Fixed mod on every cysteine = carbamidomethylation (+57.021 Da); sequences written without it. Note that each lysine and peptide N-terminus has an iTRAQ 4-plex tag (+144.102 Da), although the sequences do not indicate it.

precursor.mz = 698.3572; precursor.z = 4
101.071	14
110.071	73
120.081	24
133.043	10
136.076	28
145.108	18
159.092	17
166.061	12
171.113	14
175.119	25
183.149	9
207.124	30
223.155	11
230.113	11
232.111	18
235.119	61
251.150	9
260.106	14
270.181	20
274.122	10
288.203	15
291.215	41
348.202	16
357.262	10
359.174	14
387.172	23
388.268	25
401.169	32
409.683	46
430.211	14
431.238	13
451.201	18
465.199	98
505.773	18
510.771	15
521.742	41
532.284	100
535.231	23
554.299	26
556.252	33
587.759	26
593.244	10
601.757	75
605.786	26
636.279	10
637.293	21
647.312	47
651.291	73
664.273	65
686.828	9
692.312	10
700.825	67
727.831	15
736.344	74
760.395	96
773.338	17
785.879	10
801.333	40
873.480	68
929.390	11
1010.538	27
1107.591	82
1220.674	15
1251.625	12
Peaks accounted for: 101.071 -> immonium Q | 110.071 -> immonium H | 133.043 -> immonium C(cam) | 145.108 -> cleaved tag | 171.113 -> internal VA | 175.119 -> y1 | 207.124 -> internal PH-CO | 223.155 -> internal HI-CO | 230.113 -> internal TGA | 232.111 -> internal CV-CO | 235.119 -> internal PH | 251.150 -> internal HI | 260.106 -> internal CV | 270.181 -> internal VVA | 274.122 -> internal LC | 348.202 -> internal LPH | 359.174 -> internal CVV | 401.169 -> b5++ | 430.211 -> internal CVVA | 431.238 -> y5 | 465.199 -> b6++ | 505.773 -> y10++ | 521.742 -> b7++ | 532.284 -> y6 | 535.231 -> b3 | 554.299 -> y11++ | 593.244 -> b8-NH3++ | 601.757 -> b8++ | 636.279 -> a4 | 647.312 -> y7 | 651.291 -> b9++ | 664.273 -> b4 | 692.312 -> b10-NH3++ | 700.825 -> b10++ | 727.831 -> b11-NH3++ | 736.344 -> b11++ | 760.395 -> y8 | 773.338 -> a5 | 785.879 -> b12++ | 801.333 -> b5 | 873.480 -> y9 | 929.390 -> b6 | 1010.538 -> y10 | 1107.591 -> y11 | 1220.674 -> y12
Matches:
1. TCEEHQLCVVAVLPHILDTGAAGR	confident, 99%
PTMs: only the fixed ones | Elemental formula: C116[13C]3H196N35[15N]O37S2 | Matched intensity: 79% | Source protein: Protein disulfide-isomerase A6 (Pdia6, Q922R8) | Protein positions: 290-313

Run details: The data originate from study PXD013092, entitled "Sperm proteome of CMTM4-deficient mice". Sample from Mus musculus. Sample conditions: material: sperm; itraq mix: Cmtm4 knockout and wild type. The digesting enzyme was trypsin. MS used: Q Exactive.